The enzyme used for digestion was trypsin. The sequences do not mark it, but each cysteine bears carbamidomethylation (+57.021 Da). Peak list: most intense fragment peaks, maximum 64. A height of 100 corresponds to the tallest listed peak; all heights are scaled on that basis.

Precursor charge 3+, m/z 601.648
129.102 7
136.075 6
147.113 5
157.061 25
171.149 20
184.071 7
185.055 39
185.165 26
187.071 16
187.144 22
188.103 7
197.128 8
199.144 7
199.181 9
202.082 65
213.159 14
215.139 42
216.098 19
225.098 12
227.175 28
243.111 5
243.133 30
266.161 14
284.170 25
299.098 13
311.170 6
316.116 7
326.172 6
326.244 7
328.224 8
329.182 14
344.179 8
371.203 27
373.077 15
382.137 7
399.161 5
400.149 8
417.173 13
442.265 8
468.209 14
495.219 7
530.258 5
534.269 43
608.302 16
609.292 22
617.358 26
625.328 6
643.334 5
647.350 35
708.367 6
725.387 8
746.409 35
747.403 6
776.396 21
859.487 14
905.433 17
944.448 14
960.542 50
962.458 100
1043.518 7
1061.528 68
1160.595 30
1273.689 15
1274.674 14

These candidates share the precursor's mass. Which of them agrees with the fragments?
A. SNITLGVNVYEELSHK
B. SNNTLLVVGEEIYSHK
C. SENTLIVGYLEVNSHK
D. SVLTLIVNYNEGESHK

It's B: SNNTLLVVGEEIYSHK. Ion types: b and y; matched: 8 for A, 15 for B, 4 for C and 3 for D.

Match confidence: 99%
Annotation: 129.102 y1-H2O; 136.075 immonium Y; 147.113 y1; 171.149 int(VV-CO); 184.071 b2-H2O; 185.055 b2-NH3; 185.165 int(LV-CO); 187.071 int(GE); 187.144 int(TL-CO); 188.103 int(NT-CO); 197.128 int(TL-H2O); 199.144 int(VV); 199.181 int(LL-CO); 202.082 b2; 213.159 int(LV); 215.139 int(TL); 216.098 int(NT); 225.098 int(SH); 227.175 int(LL); 243.133 int(EI); 266.161 y2-H2O; 284.170 y2; 299.098 b3-NH3; 311.170 int(NTL-H2O); 316.116 int(GEE); 326.244 int(LLV); 328.224 int(TLL); 329.182 int(NTL); 371.203 y3; 399.161 b4-H2O; 400.149 b4-NH3; 417.173 b4; 442.265 int(NTLL); 530.258 b5; 534.269 y4; 625.328 b6-H2O; 643.334 b6; 647.350 y5; 725.387 b7-NH3; 776.396 y6; 905.433 y7; 944.448 y8-H2O; 962.458 y8; 1043.518 y9-H2O; 1061.528 y9; 1160.595 y10; 1273.689 y11; 1274.674 y11 13C